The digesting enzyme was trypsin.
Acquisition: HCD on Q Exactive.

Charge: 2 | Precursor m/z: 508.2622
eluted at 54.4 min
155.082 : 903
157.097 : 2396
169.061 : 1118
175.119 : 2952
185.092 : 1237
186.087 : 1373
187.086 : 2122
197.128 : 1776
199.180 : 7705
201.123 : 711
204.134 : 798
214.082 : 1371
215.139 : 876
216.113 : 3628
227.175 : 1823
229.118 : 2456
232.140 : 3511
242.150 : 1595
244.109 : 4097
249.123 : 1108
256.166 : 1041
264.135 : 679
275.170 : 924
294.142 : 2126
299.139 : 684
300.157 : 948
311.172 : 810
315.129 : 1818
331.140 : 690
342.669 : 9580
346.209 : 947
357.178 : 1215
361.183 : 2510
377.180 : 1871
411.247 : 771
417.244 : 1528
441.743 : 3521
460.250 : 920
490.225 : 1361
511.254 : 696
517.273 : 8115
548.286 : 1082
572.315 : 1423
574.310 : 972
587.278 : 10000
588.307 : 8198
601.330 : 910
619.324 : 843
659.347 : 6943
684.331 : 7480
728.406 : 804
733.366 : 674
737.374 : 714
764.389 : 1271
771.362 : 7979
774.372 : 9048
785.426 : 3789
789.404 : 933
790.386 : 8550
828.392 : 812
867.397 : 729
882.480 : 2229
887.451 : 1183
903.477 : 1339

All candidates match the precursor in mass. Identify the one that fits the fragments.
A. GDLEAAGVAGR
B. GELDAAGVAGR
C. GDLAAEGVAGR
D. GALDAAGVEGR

Pick D, GALDAAGVEGR. Matched b and y ions per candidate: 2 for A, 3 for B, 5 for C and 11 for D.

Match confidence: 99%
Peak labels: y1 = 175.119; y2 = 232.140; b3 = 242.150; internal-ALD = 300.157; internal-DAAG = 315.129; b4 = 357.178; y3 = 361.183; y4 = 460.250; y5 = 517.273; y6 = 588.307; y7 = 659.347; y8 = 774.372; y9 = 887.451